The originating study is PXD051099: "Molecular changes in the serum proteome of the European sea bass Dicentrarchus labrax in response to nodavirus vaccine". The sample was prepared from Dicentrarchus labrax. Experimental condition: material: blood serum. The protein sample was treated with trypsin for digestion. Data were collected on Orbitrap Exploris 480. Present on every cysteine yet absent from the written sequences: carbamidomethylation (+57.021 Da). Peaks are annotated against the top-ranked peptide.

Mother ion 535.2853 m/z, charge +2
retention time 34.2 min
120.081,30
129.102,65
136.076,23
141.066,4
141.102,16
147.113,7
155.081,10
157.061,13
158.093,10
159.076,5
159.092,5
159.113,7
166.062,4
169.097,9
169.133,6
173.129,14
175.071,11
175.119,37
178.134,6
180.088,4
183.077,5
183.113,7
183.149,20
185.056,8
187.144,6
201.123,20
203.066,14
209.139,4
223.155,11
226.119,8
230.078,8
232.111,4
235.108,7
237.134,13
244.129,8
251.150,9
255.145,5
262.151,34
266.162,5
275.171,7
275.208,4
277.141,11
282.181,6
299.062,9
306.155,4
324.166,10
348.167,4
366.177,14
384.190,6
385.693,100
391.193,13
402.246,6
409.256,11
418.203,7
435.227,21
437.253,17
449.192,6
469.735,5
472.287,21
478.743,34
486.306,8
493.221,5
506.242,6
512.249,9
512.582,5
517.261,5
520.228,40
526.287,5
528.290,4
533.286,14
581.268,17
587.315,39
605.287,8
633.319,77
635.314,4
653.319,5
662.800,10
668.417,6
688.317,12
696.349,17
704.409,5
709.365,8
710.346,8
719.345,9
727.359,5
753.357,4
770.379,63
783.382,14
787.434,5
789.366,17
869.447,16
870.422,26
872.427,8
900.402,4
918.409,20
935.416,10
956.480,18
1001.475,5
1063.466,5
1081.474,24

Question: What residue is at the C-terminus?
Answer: Arginine (R)

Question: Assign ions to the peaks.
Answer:
* 158.093 = y1-NH3
* 173.129 = a2
* 175.119 = y1
* 183.113 = b2-H2O
* 201.123 = b2
* 262.151 = y2
* 282.181 = b3-H2O
* 306.155 = int. SVH-H2O
* 324.166 = int. SVH
* 385.693 = y6++
* 391.193 = y3
* 409.256 = a4
* 435.227 = y7++
* 437.253 = b4
* 469.735 = y8-H2O++
* 478.743 = y8++
* 633.319 = y5
* 753.357 = y6-NH3
* 770.379 = y6
* 869.447 = y7
* 956.480 = y8

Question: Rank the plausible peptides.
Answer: ISVHIEESR
Confidence: very high

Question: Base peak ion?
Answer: The ion at m/z 385.693 is y6++, corresponding to the last 6 residues (HIEESR), charge 2+.

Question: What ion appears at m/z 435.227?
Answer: The annotation at m/z 435.227 is y7++, which stands for the last 7 residues (VHIEESR), charge 2+.

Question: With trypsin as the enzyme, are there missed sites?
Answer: Zero.

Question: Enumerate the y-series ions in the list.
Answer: y1, y2, y3, y5, y6, y7 and y8.